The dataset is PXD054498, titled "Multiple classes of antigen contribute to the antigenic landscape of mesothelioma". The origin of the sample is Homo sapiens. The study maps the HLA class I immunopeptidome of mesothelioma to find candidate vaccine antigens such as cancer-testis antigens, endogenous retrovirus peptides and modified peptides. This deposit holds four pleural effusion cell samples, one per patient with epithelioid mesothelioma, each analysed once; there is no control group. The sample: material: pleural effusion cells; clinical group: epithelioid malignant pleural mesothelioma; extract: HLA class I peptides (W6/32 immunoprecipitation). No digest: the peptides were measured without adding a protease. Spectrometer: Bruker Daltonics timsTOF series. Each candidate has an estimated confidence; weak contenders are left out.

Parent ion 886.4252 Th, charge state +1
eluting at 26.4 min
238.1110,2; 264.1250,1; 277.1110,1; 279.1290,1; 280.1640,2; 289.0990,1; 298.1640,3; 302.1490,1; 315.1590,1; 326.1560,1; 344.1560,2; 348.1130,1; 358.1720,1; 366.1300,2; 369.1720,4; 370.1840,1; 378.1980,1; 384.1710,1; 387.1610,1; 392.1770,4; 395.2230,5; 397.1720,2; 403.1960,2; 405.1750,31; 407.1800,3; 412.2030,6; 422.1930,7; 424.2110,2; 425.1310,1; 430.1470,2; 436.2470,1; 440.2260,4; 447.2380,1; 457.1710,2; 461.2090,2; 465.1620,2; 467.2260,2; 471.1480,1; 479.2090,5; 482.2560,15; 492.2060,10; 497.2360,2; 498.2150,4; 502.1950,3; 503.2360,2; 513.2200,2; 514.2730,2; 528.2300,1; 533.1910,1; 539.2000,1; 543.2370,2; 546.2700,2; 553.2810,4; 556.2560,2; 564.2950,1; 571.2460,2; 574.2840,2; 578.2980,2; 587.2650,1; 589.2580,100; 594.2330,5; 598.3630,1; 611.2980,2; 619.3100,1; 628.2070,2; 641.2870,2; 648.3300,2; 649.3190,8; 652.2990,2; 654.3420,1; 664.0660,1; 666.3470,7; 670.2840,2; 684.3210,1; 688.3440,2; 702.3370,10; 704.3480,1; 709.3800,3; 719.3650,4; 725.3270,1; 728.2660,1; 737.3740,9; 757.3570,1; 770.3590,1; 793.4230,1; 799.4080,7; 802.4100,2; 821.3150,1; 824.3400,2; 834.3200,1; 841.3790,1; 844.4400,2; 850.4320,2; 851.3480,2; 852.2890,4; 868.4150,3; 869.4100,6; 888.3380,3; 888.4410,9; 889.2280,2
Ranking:
1. SPLPSPSAM, high
Molecular formula: C38H63N9O13S
Calculated mass: 885.4266 Da
Precursor mass error: -9.8 ppm
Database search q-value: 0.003
Residues the ladder does not order: S1-P2, P6-A8
Explained peaks: 369.17 (internal-PSPS) | 387.16 (y4-H2O) | 395.22 (b4) | 405.18 (y4) | 482.26 (b5) | 492.21 (y5) | 571.25 (y6-H2O) | 589.26 (y6) | 648.33 (b7-H2O) | 702.34 (y7) | 709.38 (a8) | 719.37 (b8-H2O) | 737.37 (b8) | 868.42 (parent-H2O)